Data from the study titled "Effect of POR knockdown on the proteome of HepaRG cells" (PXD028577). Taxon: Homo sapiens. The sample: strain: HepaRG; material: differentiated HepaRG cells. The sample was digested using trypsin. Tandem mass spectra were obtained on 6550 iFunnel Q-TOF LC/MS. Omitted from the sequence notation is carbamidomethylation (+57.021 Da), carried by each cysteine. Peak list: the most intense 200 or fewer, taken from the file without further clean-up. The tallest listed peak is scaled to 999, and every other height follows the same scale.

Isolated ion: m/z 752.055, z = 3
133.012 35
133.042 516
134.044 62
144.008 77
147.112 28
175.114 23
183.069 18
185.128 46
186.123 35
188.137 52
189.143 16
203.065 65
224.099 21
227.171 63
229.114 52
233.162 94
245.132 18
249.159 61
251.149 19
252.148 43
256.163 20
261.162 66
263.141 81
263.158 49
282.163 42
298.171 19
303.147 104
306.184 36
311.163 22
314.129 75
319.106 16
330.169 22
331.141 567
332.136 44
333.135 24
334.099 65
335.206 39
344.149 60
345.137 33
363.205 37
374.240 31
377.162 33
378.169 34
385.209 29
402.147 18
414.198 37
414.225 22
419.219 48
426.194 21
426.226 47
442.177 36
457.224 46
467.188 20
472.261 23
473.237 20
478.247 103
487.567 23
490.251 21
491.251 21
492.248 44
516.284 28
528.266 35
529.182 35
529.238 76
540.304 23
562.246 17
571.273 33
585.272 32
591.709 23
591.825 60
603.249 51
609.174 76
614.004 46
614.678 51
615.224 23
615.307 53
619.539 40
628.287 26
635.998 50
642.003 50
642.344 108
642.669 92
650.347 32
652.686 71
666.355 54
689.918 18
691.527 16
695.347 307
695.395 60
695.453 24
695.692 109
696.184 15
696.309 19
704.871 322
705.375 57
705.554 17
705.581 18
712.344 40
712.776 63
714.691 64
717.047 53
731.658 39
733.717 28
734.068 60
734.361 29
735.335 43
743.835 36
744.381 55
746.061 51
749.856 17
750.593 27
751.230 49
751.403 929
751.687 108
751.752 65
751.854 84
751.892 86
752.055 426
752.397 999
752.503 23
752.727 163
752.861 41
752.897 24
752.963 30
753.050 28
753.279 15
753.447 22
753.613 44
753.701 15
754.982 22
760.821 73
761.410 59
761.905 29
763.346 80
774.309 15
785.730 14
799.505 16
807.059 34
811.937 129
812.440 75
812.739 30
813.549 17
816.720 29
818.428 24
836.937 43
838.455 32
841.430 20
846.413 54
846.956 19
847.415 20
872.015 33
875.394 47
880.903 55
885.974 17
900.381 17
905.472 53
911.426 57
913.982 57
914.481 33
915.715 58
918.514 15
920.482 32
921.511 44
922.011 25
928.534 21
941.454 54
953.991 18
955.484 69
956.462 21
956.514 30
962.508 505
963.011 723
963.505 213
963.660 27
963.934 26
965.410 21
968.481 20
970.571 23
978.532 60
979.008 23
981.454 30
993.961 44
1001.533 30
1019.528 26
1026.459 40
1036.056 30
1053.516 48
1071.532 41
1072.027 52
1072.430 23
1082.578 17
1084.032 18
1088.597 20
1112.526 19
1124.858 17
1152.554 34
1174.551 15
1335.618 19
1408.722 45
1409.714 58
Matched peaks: y1 +K = 147.11, y5 = 419.22, y8 +PVE = 744.38, y10 +PN = 955.48, y10 2+ = 478.25, y12 2+ +VK = 591.83, y14 +PE = 1408.72, y14 2+ = 704.87, y15 2+ +L = 761.41, y16 2+ +T = 811.94, y18 2+ +GF = 913.98, y19 2+ +P = 962.51, y19 3+ = 642.00, y20 3+ +C = 695.35, b3 +LGC = 331.14, b8 = 846.41, b12 2+ = 650.35, y18-NH3 2+ = 905.47, y19-NH3 2+ = 953.99, a3 = 303.15, prec-H2O 3+ = 746.06, prec 3+ = 752.06, imm C(cam) = 133.04, imm C(cam) isotope = 134.04, y19 3+ isotope = 642.34, y14 2+ isotope = 705.38, prec 3+ isotope = 752.40, prec 3+ 2nd isotope = 752.73, y15 2+ isotope = 761.91, y16 2+ isotope = 812.44, b8 isotope = 847.42, y18 2+ isotope = 914.48, y19 2+ isotope = 963.01, y19 2+ 2nd isotope = 963.51, y14 isotope = 1409.71
Potential peptides: {"LGCPGFTLPEVKPNPVEGGASK": "probable, 90%"}
Calculated monoisotopic mass: 2253.1464 Da | From protein: Glutamate--cysteine ligase catalytic subunit (GCLC, P48506) | Location: 150-171 | Precursor neutral mass: 2253.143 Da | Order taken from the database: L1-G2, G5-F6, P9-E10, V11-K12, P13-N14, P15-E17, G18-S21